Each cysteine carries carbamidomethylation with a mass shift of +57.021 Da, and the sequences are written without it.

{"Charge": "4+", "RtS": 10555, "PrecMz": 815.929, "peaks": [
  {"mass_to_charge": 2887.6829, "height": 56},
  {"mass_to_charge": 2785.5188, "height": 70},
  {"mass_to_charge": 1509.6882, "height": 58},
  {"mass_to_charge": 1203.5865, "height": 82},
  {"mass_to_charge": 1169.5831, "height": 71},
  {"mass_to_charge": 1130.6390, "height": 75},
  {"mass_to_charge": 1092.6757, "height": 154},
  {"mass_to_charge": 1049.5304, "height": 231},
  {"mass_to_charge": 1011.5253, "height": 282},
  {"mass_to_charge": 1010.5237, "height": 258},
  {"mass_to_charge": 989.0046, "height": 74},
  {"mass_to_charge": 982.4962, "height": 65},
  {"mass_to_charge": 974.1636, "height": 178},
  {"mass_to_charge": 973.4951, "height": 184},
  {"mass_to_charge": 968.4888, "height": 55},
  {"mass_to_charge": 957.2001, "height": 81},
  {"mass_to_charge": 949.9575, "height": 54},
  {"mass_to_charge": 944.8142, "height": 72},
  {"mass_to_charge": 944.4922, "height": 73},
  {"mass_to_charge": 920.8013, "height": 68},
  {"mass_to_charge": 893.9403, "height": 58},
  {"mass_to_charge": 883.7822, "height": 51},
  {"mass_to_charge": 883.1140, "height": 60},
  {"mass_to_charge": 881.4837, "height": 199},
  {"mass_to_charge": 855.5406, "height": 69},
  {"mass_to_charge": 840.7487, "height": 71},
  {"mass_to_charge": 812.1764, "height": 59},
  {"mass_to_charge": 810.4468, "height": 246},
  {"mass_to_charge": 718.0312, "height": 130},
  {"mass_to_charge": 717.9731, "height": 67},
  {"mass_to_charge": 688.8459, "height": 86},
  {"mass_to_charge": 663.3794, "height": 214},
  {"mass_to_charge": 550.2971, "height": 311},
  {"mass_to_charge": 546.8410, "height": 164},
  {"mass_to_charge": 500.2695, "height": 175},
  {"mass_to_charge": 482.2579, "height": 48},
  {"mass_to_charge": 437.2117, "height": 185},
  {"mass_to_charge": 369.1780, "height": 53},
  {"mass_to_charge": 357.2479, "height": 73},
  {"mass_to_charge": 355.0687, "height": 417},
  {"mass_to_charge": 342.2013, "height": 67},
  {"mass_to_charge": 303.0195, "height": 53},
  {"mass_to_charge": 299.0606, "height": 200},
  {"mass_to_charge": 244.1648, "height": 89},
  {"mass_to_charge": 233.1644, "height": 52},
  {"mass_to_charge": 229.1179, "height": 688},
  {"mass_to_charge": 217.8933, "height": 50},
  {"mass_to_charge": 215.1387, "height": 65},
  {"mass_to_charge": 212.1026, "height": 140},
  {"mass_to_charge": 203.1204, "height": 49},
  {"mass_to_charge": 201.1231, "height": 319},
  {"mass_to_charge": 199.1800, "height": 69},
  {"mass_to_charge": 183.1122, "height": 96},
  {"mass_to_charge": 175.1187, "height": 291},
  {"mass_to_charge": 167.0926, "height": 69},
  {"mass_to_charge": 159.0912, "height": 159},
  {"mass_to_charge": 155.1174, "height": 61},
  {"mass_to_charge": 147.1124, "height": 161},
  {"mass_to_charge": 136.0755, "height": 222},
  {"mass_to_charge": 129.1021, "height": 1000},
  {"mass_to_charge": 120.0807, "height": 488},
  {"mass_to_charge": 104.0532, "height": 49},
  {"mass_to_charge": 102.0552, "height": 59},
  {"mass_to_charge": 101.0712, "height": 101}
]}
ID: IDLSAIKIEFSKEQQDEFKEAFLLFDR selected as M+1
Assignment confidence: good
Mods: none
Matched intensity: 49%
Cleavages seen: 15 of 26
Organism: Homo sapiens
Precursor neutral mass: 3259.687 Da (M+1 peak)
Explained peaks: 175.1187: y1, 437.2117: y3, 550.2971: y4, 663.3794: y5, 810.4468: y6, 881.4837: y7, 1010.5237: y8, 1203.5865: y19^2+, 883.1140: y21^3+, 920.8013: y22^3+, 944.4922: y23^3+, 973.4951: y24^3+, 1049.5304: y26^3+, 229.1179: b2, 342.2013: b3, 500.2695: b5, 1130.6390: b10, 482.2579: b5-18, 201.1231: a2, 101.0712: immonium Q, 102.0552: immonium E, 120.0807: immonium F, 1011.5253: y8 isotope

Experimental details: The sample was taken from Homo sapiens. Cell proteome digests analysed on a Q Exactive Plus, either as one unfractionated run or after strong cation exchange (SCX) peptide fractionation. Protein cleavage by trypsin. Method used for fragmentation: HCD.